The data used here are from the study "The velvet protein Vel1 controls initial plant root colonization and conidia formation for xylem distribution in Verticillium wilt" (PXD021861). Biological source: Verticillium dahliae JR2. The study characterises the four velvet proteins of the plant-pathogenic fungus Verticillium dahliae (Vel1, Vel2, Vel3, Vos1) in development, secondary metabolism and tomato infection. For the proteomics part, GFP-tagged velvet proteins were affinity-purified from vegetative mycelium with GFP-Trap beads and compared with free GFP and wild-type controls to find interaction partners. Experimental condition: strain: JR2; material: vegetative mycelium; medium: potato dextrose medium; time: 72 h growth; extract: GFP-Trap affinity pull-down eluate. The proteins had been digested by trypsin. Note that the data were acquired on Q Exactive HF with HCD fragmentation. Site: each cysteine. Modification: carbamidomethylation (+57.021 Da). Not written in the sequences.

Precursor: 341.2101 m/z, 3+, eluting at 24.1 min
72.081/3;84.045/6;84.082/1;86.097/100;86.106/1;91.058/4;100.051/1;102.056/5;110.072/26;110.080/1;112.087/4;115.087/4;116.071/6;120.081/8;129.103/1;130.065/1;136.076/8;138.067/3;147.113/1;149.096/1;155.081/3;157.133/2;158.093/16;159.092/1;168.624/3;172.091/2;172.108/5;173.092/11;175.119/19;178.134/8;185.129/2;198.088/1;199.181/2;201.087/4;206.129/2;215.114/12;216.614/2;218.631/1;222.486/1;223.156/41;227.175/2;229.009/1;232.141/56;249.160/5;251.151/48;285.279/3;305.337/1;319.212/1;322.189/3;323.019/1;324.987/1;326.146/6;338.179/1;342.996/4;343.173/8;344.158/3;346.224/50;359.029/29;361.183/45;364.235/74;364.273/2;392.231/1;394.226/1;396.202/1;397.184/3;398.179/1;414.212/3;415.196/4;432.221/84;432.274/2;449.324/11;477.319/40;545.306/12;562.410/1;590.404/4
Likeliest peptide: HIILLAEGR 0.99
Monoisotopic mass: 1020.6080 Da; Precursor mass error: +0.4 ppm; Bonds covered: 7 of 8; Protein's organism: Verticillium dahliae; Residues whose order the peaks leave open: H1-I2
Explained peaks: 175.119 y_1 | 232.141 y_2 | 361.183 y_3 | 432.221 y_4 | 216.614 y_4^2 | 545.306 y_5 | 251.151 b_2 | 364.235 b_3 | 477.319 b_4 | 590.404 b_5 | 158.093 y_1-NH3 | 215.114 y_2-NH3 | 343.173 y_3-H2O | 344.158 y_3-NH3 | 172.091 y_3-H2O^2 | 414.212 y_4-H2O | 415.196 y_4-NH3 | 346.224 b_3-H2O | 223.156 a_2 | 449.324 a_4 | 562.410 a_5 | 157.133 internal LA-CO | 173.092 internal AE-CO | 185.129 internal LA | 199.181 internal II-CO | 201.087 internal AE | 227.175 internal II | 84.045 imm. E-H2O | 86.097 imm. L/I | 102.056 imm. E | 110.072 imm. H | 112.087 imm. R-NH3